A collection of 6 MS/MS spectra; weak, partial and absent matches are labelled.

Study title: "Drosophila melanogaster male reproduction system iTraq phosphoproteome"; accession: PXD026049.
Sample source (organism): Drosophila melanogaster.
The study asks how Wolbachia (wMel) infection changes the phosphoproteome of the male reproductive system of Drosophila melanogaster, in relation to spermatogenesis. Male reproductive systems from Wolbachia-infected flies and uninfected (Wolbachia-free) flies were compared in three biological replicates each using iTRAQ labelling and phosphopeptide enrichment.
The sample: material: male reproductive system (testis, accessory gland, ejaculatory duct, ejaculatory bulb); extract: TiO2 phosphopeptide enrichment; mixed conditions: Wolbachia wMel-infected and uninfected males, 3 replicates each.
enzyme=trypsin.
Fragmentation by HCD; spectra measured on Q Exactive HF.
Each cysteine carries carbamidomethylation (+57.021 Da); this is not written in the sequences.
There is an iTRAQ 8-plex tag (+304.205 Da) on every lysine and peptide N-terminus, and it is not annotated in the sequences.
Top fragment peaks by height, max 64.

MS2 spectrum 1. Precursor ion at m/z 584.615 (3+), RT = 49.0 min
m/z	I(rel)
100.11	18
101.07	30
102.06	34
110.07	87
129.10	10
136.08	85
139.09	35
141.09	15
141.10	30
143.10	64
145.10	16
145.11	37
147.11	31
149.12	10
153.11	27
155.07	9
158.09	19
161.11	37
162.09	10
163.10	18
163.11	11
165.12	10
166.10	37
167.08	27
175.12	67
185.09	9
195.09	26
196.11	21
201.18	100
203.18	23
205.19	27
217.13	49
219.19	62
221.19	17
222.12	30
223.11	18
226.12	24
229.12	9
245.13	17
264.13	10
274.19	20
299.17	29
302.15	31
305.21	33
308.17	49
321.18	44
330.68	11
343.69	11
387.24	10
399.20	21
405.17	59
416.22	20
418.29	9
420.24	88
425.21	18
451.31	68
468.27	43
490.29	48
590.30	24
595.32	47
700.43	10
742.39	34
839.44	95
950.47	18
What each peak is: 101.07 Imm-Q, 136.08 Imm-Y, 158.09 y1-NH3, 175.12 y1, 302.15 int PFG, 420.24 b1, 425.21 y3, 590.30 b3-H3PO4, 595.32 y5, 742.39 y6, 839.44 y7, 950.47 y8-NH3
Candidate: DTS[Phospho]PQPFGLSYR
Match probability: 80%
Next best: DT[Phospho]SPQPFGLSYR 20%
From protein: Isoform A of Embryonic polarity protein dorsal (dl, P15330-2)

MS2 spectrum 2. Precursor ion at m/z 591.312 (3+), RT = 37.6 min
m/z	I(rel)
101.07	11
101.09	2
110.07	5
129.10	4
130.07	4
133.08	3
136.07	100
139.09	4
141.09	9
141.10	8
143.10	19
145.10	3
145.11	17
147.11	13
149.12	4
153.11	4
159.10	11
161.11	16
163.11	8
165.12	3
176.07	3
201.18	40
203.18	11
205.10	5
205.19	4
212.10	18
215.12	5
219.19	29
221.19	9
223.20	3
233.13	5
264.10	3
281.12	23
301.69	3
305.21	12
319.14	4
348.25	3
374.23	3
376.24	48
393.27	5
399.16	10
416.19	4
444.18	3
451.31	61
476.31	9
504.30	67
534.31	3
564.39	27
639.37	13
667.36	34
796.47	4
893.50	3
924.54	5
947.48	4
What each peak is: 101.07 Imm-Q, 136.07 Imm-Y, 212.10 int PN, 305.21 cleaved tag, 348.25 a1, 376.24 b1, 451.31 y1, 476.31 a2, 504.30 b2, 564.39 y2, 639.37 a3, 667.36 b3, 796.47 y4-H3PO4, 947.48 b6-H3PO4
Candidate: AQYPNS[Phospho]YLK
Match probability: 95%
Backbone bonds with an ion: 5 of 8
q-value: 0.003
From protein: AT27838p (Dmel\CG14609, Q8T3W3)

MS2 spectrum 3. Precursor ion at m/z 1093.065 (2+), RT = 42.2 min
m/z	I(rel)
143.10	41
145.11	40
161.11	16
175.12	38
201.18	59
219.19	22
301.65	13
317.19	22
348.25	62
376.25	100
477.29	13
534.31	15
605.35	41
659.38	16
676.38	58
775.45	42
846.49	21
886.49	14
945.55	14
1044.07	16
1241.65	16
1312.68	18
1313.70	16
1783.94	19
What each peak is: 175.12 y1, 317.19 y3, 348.25 a1, 376.25 b1, 477.29 b2, 534.31 b3, 605.35 b4, 659.38 y7, 676.38 b5, 775.45 b6, 846.49 b7, 945.55 b8, 1044.07 parent-H3PO4++, 1241.65 y13-H3PO4, 1312.68 y14-H3PO4
Candidate: ATGAAVAVQQSAS[Phospho]SAAIAAR
Match probability: 60%
Next best: ATGAAVAVQQS[Phospho]ASSAAIAAR 30%
From protein: AT24577p1 (CG31952-RA, H1UUR2)

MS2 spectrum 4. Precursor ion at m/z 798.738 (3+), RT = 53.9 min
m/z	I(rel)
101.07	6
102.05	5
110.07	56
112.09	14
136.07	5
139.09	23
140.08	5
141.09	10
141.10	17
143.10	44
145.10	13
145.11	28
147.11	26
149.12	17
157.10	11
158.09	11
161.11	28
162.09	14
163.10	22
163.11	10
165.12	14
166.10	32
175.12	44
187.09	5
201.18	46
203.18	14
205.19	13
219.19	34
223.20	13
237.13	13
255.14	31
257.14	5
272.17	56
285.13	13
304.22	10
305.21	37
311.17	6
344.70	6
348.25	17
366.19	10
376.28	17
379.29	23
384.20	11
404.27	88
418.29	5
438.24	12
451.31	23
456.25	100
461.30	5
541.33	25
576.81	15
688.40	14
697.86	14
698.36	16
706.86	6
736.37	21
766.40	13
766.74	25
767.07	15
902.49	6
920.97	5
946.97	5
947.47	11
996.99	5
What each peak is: 110.07 Imm-H, 112.09 Imm-R-NH3, 158.09 y1-NH3, 175.12 y1, 255.14 y2-NH3, 257.14 int HF-CO, 272.17 y2, 285.13 int HF, 305.21 cleaved tag, 344.70 b3++, 376.28 a1, 384.20 int HFV, 404.27 b1, 438.24 y4-H2O, 456.25 y4, 541.33 b2, 576.81 y10-H3PO4++, 688.40 b3, 697.86 y13-H3PO4++, 698.36 y13-H3PO4++ 13C, 736.37 y7-H3PO4, 902.49 b5, 920.97 b14-H3PO4++, 946.97 y17-H3PO4++, 947.47 y17-H3PO4++ 13C
Candidate: VHFVDGANFLRPNS[Phospho]PSPR
Match probability: 95%
Backbone bonds with an ion: 7 of 17
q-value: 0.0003
From protein: Multifunctional protein r (r, P05990)

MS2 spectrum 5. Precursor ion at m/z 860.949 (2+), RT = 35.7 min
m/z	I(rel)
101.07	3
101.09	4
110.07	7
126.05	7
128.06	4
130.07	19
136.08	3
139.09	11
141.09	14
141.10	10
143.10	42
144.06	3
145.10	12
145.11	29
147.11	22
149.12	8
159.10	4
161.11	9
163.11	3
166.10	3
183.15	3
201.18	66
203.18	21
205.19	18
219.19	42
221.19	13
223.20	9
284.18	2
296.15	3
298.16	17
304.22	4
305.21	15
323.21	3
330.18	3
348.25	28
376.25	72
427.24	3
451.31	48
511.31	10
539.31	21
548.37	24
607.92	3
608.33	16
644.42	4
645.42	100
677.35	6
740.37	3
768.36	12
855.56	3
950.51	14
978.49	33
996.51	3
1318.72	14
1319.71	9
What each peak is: 136.08 Imm-Y, 348.25 a1, 376.25 b1, 451.31 y1, 511.31 a2, 539.31 b2, 548.37 y2, 608.33 b3-H3PO4, 645.42 y3, 768.36 b4-H3PO4, 855.56 y5, 978.49 b6-H3PO4
Candidate: AYS[Phospho]CPLPPK
Match probability: 99%
Backbone bonds with an ion: 6 of 8
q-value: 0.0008
From protein: Calreticulin (Dmel\CG1924, Q9I7S9)

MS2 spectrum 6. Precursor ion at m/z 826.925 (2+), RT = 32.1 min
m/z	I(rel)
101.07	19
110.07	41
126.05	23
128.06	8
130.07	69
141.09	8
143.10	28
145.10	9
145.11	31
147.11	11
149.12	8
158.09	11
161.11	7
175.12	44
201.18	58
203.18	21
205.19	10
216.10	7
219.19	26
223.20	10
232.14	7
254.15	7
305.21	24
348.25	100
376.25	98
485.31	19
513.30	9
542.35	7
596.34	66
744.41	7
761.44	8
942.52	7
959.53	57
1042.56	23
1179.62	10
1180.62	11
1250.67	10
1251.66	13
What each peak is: 110.07 Imm-H, 158.09 y1-NH3, 175.12 y1, 232.14 y2, 254.15 int PGV, 305.21 cleaved tag, 348.25 a1, 376.25 b1, 485.31 a2, 513.30 b2, 596.34 b3-H3PO4, 744.41 y7-NH3, 761.44 y7, 942.52 y9-NH3, 959.53 y9, 1042.56 y10-H3PO4, 1179.62 y11-H3PO4, 1180.62 y11-H3PO4 13C
Candidate: AHT[Phospho]PTPGVYLGR
Match probability: 99%
Backbone bonds with an ion: 6 of 11
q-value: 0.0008
From protein: Transformer-2 sex-determining protein (tra2, P19018)